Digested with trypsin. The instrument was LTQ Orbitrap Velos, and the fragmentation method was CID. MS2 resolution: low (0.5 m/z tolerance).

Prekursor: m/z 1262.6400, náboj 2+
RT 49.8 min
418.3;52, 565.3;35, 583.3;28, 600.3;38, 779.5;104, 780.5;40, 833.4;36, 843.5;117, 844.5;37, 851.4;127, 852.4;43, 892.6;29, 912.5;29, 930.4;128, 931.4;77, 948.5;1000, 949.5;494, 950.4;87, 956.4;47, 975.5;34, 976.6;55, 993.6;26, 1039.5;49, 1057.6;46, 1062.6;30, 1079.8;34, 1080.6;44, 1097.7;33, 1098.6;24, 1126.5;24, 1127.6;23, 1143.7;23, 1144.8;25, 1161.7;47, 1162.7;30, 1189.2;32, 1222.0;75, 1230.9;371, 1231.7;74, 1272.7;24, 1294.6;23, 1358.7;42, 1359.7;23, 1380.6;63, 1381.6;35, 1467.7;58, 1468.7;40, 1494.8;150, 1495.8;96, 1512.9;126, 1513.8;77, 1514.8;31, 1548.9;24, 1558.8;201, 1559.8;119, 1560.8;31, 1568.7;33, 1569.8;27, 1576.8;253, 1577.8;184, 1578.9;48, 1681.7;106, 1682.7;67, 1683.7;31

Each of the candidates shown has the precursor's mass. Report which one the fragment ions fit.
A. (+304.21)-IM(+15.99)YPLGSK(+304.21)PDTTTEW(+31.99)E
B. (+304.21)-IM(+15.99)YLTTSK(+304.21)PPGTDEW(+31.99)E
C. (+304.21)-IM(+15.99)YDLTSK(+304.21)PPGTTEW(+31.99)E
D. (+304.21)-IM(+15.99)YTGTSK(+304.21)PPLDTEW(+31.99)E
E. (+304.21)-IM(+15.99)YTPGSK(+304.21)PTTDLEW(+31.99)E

C; (+304.21)-IM(+15.99)YDLTSK(+304.21)PPGTTEW(+31.99)E. Counting the matched b and y ions gives 5 for A, 5 for B, 15 for C, 5 for D and 5 for E.

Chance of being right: 0.85
Annotation:
851.4 → y(7)
948.5 → y(8)
1380.6 → y(9)
1467.7 → y(10)
1568.7 → y(11)
1681.7 → y(12)
418.3 → b(1)
565.3 → b(2)
843.5 → b(4)
956.4 → b(5)
1057.6 → b(6)
1576.8 → b(8)
833.4 → y(7)-H2O
930.4 → y(8)-H2O
1039.5 → b(6)-H2O
1126.5 → b(7)-H2O
1558.8 → b(8)-H2O
1548.9 → a(8)
844.5 → b(4) M+1
852.4 → y(7) M+1
931.4 → y(8)-H2O M+1
949.5 → y(8) M+1
1381.6 → y(9) M+1
1468.7 → y(10) M+1
1569.8 → y(11) M+1
1577.8 → b(8) M+1
1682.7 → y(12) M+1